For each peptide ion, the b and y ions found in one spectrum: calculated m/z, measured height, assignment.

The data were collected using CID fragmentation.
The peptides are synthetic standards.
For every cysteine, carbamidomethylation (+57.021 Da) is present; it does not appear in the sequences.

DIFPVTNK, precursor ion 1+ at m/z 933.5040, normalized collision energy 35
818.48 = 26 "y(7)",
787.40 = 5 "b(7)",
705.39 = 37 "y(6)",
673.36 = 8 "b(6)",
572.31 = 3 "b(5)",
558.32 = 100 "y(5)",
473.24 = 4 "b(4)",
461.27 = 2 "y(4)",
376.19 = 2 "b(3)",
362.20 = 14 "y(3)"

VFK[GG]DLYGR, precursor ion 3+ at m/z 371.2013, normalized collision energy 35
717.39 = 7 "b(5)",
623.31 = 3 "y(5)",
604.31 = 7 "b(4)",
508.29 = 11 "y(4)",
506.76 = 33 "y(7)++",
489.28 = 3 "b(3)",
469.24 = 4 "b(7)++",
440.73 = 16 "b(6)++",
433.23 = 64 "y(6)++",
395.20 = 100 "y(3)",
359.20 = 42 "b(5)++",
312.16 = 2 "y(5)++",
302.66 = 13 "b(4)++",
254.65 = 11 "y(4)++",
247.14 = 16 "b(2)",
245.14 = 5 "b(3)++",
232.14 = 53 "y(2)",
198.11 = 15 "y(3)++",
175.12 = 14 "y(1)"

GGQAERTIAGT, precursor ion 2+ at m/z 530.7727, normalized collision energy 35
941.48 = 12 "b(10)",
884.46 = 70 "b(9)",
818.44 = 6 "y(8)",
813.42 = 100 "b(8)",
747.40 = 18 "y(7)",
700.34 = 12 "b(7)",
618.36 = 12 "y(6)",
599.29 = 9 "b(6)",
471.24 = 39 "b(10)++",
462.26 = 27 "y(5)",
443.19 = 42 "b(5)",
407.21 = 9 "b(8)++",
314.15 = 9 "b(4)",
248.12 = 9 "y(3)",
177.09 = 9 "y(2)"

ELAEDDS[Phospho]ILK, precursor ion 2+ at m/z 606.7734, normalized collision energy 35
970.41 = 1 "y(8)",
899.38 = 1 "y(7)",
770.33 = 2 "y(6)",
673.27 = 1 "b(6)",
655.31 = 2 "y(5)",
558.24 = 100 "b(5)",
540.28 = 4 "y(4)",
485.71 = 3 "y(8)++"

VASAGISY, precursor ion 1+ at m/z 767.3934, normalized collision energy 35
668.33 = 3 "y(7)",
597.29 = 26 "y(6)",
586.32 = 100 "b(7)",
510.26 = 12 "y(5)",
499.29 = 99 "b(6)",
439.22 = 7 "y(4)",
386.20 = 10 "b(5)",
382.20 = 13 "y(3)",
329.18 = 11 "b(4)",
269.11 = 10 "y(2)",
258.14 = 3 "b(3)"

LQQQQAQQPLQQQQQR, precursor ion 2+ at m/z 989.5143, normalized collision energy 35
1803.91 = 4 "b(15)",
1675.85 = 3 "b(14)",
1608.82 = 2 "y(13)",
1547.79 = 4 "b(13)",
1480.76 = 6 "y(12)",
1419.73 = 7 "b(12)",
1352.70 = 15 "y(11)",
1291.68 = 12 "b(11)",
1281.67 = 12 "y(10)",
1163.62 = 10 "b(10)",
1153.61 = 27 "y(9)",
1025.55 = 100 "y(8)",
953.48 = 38 "b(8)",
928.50 = 1 "y(7)",
868.94 = 12 "y(14)++",
825.42 = 13 "b(7)",
815.41 = 17 "y(6)",
804.91 = 3 "y(13)++",
697.36 = 6 "b(6)",
687.35 = 20 "y(5)",
626.33 = 4 "b(5)",
559.29 = 9 "y(4)",
498.27 = 2 "b(4)",
431.24 = 4 "y(3)",
370.21 = 1 "b(3)"

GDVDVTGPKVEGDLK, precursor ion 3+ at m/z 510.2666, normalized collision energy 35
736.39 = 2 "y(14)++",
678.87 = 94 "y(13)++",
660.36 = 2 "y(6)",
644.29 = 2 "b(7)",
635.30 = 7 "b(13)++",
629.34 = 100 "y(12)++",
587.27 = 4 "b(6)",
571.82 = 58 "y(11)++",
561.29 = 1 "y(5)",
549.28 = 2 "b(11)++",
522.29 = 37 "y(10)++",
486.22 = 9 "b(5)",
471.77 = 20 "y(9)++",
443.26 = 2 "y(8)++",
435.22 = 2 "b(9)++",
432.25 = 2 "y(4)",
387.15 = 5 "b(4)",
272.12 = 9 "b(3)",
260.20 = 8 "y(2)",
173.06 = 9 "b(2)"

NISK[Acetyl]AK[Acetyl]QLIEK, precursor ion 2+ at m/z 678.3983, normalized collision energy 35
1209.68 = 27 "b(10)",
1128.66 = 88 "y(9)",
1080.64 = 42 "b(9)",
1041.63 = 20 "y(8)",
967.56 = 29 "b(8)",
871.52 = 50 "y(7)",
854.47 = 13 "b(7)",
800.49 = 29 "y(6)",
726.41 = 18 "b(6)",
630.38 = 28 "y(5)",
621.38 = 14 "y(10)++",
564.83 = 100 "y(9)++",
556.31 = 16 "b(5)",
521.32 = 7 "y(8)++",
502.32 = 17 "y(4)",
485.27 = 5 "b(4)",
484.28 = 2 "b(8)++",
400.75 = 1 "y(6)++",
389.24 = 23 "y(3)",
315.17 = 3 "b(3)",
276.16 = 19 "y(2)",
228.13 = 12 "b(2)"

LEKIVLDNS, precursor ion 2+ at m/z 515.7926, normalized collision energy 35
925.54 = 7 "b(8)",
917.49 = 7 "y(8)",
811.49 = 36 "b(7)",
788.45 = 48 "y(7)",
696.47 = 68 "b(6)",
660.36 = 33 "y(6)",
583.38 = 100 "b(5)",
547.27 = 16 "y(5)",
484.31 = 45 "b(4)",
463.27 = 21 "b(8)++",
459.25 = 12 "y(8)++",
448.20 = 76 "y(4)",
406.25 = 8 "b(7)++",
394.73 = 2 "y(7)++",
371.23 = 13 "b(3)",
348.74 = 2 "b(6)++",
335.12 = 24 "y(3)",
243.13 = 20 "b(2)",
242.66 = 4 "b(4)++",
220.09 = 12 "y(2)"

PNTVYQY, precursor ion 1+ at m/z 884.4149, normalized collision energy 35
703.34 = 100 "b(6)",
673.32 = 9 "y(5)",
575.28 = 52 "b(5)",
572.27 = 4 "y(4)",
473.20 = 17 "y(3)",
412.22 = 37 "b(4)",
313.15 = 22 "b(3)",
310.14 = 4 "y(2)"

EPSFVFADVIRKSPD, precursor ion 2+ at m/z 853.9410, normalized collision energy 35
1476.78 = 7 "b(13)",
1389.75 = 14 "b(12)",
1261.66 = 7 "b(11)",
1246.68 = 10 "y(11)",
1147.61 = 45 "y(10)",
1000.54 = 28 "y(9)",
992.47 = 3 "b(9)",
929.51 = 24 "y(8)",
893.40 = 10 "b(8)",
814.48 = 38 "y(7)",
789.42 = 100 "y(14)++",
787.42 = 24 "b(14)++",
778.38 = 17 "b(7)",
740.89 = 38 "y(13)++",
738.90 = 69 "b(13)++",
715.41 = 17 "y(6)",
707.34 = 7 "b(6)",
697.38 = 10 "y(12)++",
695.38 = 10 "b(12)++",
623.84 = 7 "y(11)++",
602.33 = 21 "y(5)",
574.31 = 7 "y(10)++",
560.27 = 7 "b(5)",
446.22 = 7 "y(4)",
318.13 = 7 "y(3)"